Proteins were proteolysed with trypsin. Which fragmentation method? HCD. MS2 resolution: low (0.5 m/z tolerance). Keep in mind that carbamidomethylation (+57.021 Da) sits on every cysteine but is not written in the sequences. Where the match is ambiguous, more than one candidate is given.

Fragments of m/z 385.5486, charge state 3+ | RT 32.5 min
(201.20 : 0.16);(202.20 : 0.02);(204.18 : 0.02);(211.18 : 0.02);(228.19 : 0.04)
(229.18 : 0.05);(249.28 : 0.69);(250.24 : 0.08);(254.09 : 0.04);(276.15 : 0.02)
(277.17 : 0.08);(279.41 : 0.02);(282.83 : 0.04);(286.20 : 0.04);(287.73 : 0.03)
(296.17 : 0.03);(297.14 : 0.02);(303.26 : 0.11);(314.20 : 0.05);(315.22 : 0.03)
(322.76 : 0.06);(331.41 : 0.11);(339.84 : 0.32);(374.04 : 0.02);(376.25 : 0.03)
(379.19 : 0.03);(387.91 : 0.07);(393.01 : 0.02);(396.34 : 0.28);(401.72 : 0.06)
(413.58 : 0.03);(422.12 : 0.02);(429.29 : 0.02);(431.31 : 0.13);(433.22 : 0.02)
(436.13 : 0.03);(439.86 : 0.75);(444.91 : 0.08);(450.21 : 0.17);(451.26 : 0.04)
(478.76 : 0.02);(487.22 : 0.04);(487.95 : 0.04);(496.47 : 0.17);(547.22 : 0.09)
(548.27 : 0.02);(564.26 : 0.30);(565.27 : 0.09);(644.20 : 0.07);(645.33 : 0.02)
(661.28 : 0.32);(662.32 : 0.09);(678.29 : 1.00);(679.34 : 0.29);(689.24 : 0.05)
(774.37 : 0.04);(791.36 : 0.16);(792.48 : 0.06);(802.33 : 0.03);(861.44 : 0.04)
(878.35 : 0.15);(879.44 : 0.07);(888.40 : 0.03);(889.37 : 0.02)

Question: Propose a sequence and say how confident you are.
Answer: YLSLNNFKR
Posterior probability: 99%
Other possibilities: -

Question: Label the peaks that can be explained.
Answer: 303.26 [y2], 450.21 [y3], 564.26 [y4], 282.83 [y4++], 678.29 [y5], 339.84 [y5++], 791.36 [y6], 396.34 [y6++], 878.35 [y7], 439.86 [y7++], 496.47 [y8++], 277.17 [b2], 296.17 [b5++], 547.22 [y4-NH3], 661.28 [y5-NH3], 774.37 [y6-NH3], 861.44 [y7-NH3], 331.41 [y8+++ or y5-NH3++], 451.26 [y3 isotope], 548.27 [y4-NH3 isotope], 565.27 [y4 isotope], 662.32 [y5-NH3 isotope], 679.34 [y5 isotope], 792.48 [y6 isotope], 879.44 [y7 isotope]